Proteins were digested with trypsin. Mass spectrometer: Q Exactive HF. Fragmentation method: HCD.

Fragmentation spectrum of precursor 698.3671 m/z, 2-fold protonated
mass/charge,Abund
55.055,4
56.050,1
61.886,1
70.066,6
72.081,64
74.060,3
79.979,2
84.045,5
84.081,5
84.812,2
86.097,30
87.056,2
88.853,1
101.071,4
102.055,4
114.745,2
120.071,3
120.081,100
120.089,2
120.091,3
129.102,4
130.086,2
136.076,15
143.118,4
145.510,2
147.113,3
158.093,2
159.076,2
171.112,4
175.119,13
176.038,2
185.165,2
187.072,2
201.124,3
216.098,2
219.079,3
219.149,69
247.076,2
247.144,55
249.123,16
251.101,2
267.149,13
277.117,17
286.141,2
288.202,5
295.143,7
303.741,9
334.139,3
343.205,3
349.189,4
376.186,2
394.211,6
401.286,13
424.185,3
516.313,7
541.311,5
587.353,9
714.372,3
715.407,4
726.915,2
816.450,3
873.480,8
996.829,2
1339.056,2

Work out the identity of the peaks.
[(175.12, "y(1) +R"), (288.20, "y(2) +L"), (401.29, "y(3) +I"), (516.31, "y(4) +D"), (587.35, "y(5) +A"), (715.41, "y(6) +Q"), (816.45, "y(7) +T"), (873.48, "y(8) +G"), (247.14, "b(2) +VF"), (394.21, "b(3) +F"), (158.09, "y(1)-17"), (219.15, "a(2)"), (159.08, "internal GT"), (187.07, "internal EG"), (249.12, "internal FE-28"), (267.15, "internal FF-28"), (277.12, "internal FE"), (295.14, "internal FF"), (334.14, "internal FEG"), (424.19, "internal FFE"), (72.08, "immonium V"), (74.06, "immonium T"), (84.05, "immonium E-18"), (86.10, "immonium L/I"), (101.07, "immonium Q"), (102.06, "immonium E"), (120.08, "immonium F")]

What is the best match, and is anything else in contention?
#1 VFFEGTQADILR, probability 99%

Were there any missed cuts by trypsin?
Count: 0.